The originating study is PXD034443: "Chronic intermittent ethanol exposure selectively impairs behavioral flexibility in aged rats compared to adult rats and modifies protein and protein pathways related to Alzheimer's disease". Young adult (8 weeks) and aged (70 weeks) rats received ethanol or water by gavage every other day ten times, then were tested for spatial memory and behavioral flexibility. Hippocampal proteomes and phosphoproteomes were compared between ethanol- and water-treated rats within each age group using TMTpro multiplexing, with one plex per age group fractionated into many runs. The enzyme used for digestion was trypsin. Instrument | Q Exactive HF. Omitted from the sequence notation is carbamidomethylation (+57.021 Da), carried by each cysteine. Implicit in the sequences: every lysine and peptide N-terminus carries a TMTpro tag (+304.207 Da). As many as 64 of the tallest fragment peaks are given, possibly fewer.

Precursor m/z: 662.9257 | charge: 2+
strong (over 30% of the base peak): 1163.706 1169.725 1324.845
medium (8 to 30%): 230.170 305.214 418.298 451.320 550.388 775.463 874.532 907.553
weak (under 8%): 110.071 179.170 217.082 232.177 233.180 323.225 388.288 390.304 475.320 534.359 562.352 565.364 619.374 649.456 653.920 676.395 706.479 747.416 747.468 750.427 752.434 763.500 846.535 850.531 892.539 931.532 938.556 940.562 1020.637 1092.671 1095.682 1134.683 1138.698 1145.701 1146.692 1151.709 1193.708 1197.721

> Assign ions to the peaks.
  451.32 y_1
  550.39 y_2
  649.46 y_3
  706.48 y_4
  763.50 y_5
  850.53 y_6
  907.55 y_7
  418.30 b_1
  475.32 b_2
  562.35 b_3
  619.37 b_4
  676.40 b_5
  775.46 b_6
  874.53 b_7
  390.30 a_1
  534.36 a_3
  747.47 a_6
  846.54 a_7
  653.92 precursor-H2O²⁺
  1324.85 precursor
  305.21 tag ion

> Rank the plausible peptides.
1) LGSGGVVK (confidence 99%)